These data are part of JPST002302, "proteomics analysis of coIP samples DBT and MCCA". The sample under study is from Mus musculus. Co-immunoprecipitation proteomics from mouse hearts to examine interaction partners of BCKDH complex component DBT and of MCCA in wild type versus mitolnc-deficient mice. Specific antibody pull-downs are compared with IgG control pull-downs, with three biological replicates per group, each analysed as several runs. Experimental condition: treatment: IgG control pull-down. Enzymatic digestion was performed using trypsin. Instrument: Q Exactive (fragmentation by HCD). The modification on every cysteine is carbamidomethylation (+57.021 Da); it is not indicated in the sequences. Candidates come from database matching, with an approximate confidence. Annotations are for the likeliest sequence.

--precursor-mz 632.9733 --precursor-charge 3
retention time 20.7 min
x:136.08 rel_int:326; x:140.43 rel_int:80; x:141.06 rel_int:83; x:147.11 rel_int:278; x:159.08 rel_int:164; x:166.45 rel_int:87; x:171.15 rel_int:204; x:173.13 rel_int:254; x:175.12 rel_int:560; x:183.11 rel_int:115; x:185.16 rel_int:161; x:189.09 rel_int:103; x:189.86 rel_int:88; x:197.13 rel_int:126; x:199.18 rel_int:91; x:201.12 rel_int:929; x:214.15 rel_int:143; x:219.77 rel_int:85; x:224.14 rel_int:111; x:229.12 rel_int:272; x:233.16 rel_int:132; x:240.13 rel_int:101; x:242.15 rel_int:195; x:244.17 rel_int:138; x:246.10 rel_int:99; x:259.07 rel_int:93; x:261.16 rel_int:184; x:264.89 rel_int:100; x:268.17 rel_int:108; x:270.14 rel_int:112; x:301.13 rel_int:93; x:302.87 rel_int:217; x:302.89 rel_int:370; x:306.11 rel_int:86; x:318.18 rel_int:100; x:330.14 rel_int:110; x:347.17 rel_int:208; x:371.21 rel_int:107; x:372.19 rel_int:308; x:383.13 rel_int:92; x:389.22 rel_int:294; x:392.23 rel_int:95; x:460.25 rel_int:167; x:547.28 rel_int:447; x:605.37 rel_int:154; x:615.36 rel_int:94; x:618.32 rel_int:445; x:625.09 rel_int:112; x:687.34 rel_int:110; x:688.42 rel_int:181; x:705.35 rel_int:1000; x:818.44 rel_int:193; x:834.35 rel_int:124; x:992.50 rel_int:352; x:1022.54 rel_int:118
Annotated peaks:
175.12	y1+
347.17	y3+
460.25	y4+
547.28	y5+
618.32	y6+
705.35	y7+
818.44	y8+
992.50	y10+
229.12	b2+
330.14	y3-NH3+
687.34	y7-H2O+
201.12	a2+
141.06	internal-SA-H2O
159.08	internal-SA
189.09	internal-ST
214.15	internal-IQ-CO
242.15	internal-IQ
Interpretation: DIQMTQSTSSLSASLGDR (99%)
Molecular formula: C75H129N23O32S; Precursor error: +4.5 ppm; Explained intensity: 49%; Bond coverage: 9 of 17; Measured neutral mass: 1895.898 Da; Order taken from the database: D1-I2, Q3-T8, G16-D17